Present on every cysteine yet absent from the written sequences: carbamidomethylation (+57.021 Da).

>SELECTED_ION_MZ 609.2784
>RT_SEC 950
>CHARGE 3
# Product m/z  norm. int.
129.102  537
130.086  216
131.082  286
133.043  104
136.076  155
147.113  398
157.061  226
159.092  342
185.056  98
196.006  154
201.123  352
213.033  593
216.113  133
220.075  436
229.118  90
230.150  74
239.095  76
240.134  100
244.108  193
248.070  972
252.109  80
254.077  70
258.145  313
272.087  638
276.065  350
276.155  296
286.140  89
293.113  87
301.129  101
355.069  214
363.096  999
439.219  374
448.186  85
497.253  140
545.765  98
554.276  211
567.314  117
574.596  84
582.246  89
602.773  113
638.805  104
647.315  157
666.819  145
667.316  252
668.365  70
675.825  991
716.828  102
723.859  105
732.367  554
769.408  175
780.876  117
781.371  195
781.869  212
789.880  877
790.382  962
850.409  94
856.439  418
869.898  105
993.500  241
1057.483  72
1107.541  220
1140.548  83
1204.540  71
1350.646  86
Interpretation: SCDIGWNHSTTKYEK (firm, 99%)
Mods: only the fixed ones
Calculated monoisotopic mass: 1824.8101 Da
Error: +1.8 ppm
Intensity explained: 80%
Backbone bonds with an ion: 14 of 14
Order not fixed by the main ion series: none
Peaks accounted for:
ion	m/z
y1-H2O	129.102
y1-NH3	130.086
immonium C(cam)	133.043
immonium Y	136.076
y1	147.113
immonium W	159.092
DI-CO internal	201.123
GW-CO internal	216.113
a2	220.075
DI internal	229.118
TK internal	230.150
GW internal	244.108
b2	248.070
NH internal	252.109
y2-H2O	258.145
CD internal	276.065
y2	276.155
DIG internal	286.140
YE internal	293.113
WN internal	301.129
b3	363.096
y3	439.219
y8^2+	497.253
y9-NH3^2+	545.765
y9^2+	554.276
y4	567.314
y10-NH3^2+	638.805
y10^2+	647.315
y11-H2O^2+	666.819
y11-NH3^2+	667.316
y5	668.365
y11^2+	675.825
y12-NH3^2+	723.859
y12^2+	732.367
y6	769.408
y13-H2O^2+	780.876
y13-NH3^2+	781.371
y13-NH3^2+ isotope	781.869
y13^2+	789.880
y13^2+ isotope	790.382
y7	856.439
y14^2+	869.898
y8	993.500
y9	1107.541
y11	1350.646

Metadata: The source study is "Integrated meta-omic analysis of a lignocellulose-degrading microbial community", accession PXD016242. Experimental condition: organism: SEM1b microbial consortium (Ruminiclostridium thermocellum, Coprothermobacter proteolyticus, Methanothermobacter thermautotrophicus and others); material: cells from culture; medium: spruce cellulose medium; time: 23 h. Proteolysis was carried out with trypsin. Fragmentation was carried out by HCD, with Q Exactive as the instrument.